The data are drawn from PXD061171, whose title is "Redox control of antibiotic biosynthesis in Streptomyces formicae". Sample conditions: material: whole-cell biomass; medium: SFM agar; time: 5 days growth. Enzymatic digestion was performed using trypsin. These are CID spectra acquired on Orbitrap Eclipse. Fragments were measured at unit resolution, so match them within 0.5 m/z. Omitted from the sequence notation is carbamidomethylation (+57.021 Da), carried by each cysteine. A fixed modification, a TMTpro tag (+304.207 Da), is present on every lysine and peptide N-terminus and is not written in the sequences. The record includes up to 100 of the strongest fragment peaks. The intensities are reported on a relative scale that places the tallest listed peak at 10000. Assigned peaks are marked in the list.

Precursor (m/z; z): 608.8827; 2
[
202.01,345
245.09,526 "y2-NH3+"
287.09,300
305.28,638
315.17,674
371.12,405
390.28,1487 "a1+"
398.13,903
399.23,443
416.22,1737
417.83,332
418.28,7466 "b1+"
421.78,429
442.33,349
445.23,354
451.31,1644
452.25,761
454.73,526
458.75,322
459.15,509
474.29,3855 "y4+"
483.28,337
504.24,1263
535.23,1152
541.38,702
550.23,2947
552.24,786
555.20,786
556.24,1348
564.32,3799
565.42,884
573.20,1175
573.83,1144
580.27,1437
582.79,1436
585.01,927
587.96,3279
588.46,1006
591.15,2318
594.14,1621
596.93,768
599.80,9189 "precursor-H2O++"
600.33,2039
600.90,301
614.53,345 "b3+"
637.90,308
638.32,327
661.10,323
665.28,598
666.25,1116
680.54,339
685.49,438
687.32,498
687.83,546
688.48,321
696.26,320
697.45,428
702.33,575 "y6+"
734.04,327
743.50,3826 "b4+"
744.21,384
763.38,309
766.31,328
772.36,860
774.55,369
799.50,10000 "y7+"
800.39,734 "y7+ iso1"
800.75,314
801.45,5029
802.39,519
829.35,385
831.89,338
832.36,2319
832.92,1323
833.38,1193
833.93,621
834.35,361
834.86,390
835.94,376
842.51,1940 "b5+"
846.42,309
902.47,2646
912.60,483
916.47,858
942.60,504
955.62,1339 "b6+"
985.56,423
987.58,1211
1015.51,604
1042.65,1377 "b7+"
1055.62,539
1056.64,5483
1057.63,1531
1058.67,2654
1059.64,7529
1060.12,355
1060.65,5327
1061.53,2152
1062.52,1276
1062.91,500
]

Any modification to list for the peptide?
No modification to report.

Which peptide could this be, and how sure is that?
LPVEVISR 0.99

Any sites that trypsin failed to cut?
It has none.